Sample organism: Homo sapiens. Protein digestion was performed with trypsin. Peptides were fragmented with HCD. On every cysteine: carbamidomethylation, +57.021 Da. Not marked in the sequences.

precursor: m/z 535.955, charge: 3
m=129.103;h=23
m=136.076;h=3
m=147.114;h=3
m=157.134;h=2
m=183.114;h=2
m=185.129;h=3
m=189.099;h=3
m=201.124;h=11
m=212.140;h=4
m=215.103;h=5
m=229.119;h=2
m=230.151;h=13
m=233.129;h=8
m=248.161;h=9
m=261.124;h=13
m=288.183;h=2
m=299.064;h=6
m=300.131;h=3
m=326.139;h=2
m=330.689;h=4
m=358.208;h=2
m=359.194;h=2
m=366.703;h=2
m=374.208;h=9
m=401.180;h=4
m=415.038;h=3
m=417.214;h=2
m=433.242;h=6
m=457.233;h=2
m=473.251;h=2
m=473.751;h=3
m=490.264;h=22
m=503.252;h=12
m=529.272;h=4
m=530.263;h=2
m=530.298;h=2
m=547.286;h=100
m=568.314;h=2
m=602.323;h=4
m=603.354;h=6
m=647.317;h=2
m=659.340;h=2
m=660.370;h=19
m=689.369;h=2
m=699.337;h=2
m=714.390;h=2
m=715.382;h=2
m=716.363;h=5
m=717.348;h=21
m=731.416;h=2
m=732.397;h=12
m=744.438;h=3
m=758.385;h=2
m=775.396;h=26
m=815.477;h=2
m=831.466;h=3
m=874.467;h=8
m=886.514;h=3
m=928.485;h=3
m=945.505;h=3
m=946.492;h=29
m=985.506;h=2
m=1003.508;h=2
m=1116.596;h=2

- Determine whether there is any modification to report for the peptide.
  Yes; deamidation on Q6.

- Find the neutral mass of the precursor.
  A neutral mass of 1604.843 Da follows from (m/z − 1.00728) × 3.

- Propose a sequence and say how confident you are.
  TKPYIQ[+0.9840]VDIGGGQTK (confident)

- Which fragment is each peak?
  129.103 y1-H2O | 136.076 imm Y | 147.114 y1 | 201.124 int. Q[+0.9840]V-CO | 212.140 b2-H2O | 215.103 int. VD | 229.119 int. Q[+0.9840]V | 230.151 b2 | 233.129 int. PY-CO | 248.161 y2 | 261.124 int. PY | 300.131 int. GGGQ | 330.689 y7^2 | 358.208 y3-H2O | 359.194 y3-NH3 | 366.703 b6^2 | 374.208 int. PYI | 433.242 y4 | 457.233 int. IQ[+0.9840]VD | 473.751 b8^2 | 490.264 b4 | 503.252 int. PYIQ[+0.9840] | 529.272 y6-H2O | 530.263 y6-NH3 | 530.298 b9^2 | 547.286 y6 | 602.323 int. PYIQ[+0.9840]V | 603.354 b5 | 660.370 y7 | 714.390 b6-H2O | 717.348 int. PYIQ[+0.9840]VD | 732.397 b6 | 775.396 y8 | 831.466 b7 | 874.467 y9 | 928.485 b8-H2O | 946.492 b8 | 985.506 y10-H2O | 1003.508 y10 | 1116.596 b10

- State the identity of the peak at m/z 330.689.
  mz=330.689; ion=y7^2; description=the last 7 residues (IGGGQTK), charge 2+

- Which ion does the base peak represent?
  m/z 547.286 is labelled y6, which refers to the last 6 residues (GGGQTK), charge 1+.

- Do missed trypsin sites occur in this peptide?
  No site was missed.